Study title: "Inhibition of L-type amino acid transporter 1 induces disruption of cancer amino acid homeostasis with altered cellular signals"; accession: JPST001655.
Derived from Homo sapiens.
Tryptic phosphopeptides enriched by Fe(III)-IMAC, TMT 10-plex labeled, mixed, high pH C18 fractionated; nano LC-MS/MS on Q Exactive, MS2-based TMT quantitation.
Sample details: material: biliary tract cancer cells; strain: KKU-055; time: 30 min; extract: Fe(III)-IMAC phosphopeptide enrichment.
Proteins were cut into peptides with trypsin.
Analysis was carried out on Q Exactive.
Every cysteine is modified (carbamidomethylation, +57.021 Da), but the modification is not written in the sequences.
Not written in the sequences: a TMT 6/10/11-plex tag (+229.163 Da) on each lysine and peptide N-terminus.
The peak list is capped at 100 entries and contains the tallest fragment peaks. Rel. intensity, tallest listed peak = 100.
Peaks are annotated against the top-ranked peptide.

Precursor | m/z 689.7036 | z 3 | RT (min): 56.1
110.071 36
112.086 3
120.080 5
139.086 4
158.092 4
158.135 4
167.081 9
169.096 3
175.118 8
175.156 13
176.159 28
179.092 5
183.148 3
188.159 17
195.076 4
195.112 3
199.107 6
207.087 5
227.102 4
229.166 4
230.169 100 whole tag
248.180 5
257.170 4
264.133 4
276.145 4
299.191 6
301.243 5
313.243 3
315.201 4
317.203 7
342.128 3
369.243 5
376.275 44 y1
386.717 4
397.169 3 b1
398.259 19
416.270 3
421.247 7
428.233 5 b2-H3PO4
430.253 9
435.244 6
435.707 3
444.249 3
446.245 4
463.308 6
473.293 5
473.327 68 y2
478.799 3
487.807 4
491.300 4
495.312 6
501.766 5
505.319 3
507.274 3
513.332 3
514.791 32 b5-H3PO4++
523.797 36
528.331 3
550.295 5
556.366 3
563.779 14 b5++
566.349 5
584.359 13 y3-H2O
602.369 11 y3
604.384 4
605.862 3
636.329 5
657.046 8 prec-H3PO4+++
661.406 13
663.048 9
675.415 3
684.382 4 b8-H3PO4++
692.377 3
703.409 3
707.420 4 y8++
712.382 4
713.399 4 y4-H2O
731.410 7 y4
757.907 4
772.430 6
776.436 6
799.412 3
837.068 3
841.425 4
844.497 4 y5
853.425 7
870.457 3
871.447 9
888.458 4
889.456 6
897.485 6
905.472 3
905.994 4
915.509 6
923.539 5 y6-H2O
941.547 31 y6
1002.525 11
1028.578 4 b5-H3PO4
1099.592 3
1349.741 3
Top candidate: S[+79.9663]EQKDPLEEPK 99%
Modifications: phosphorylation on S1
Chemical formula: C79[13C]12H151N17[15N]3O31P
Share of listed intensity explained: 41%
Bonds covered: 8 of 10
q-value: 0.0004
Species: Homo sapiens
Measured neutral mass: 2066.089 Da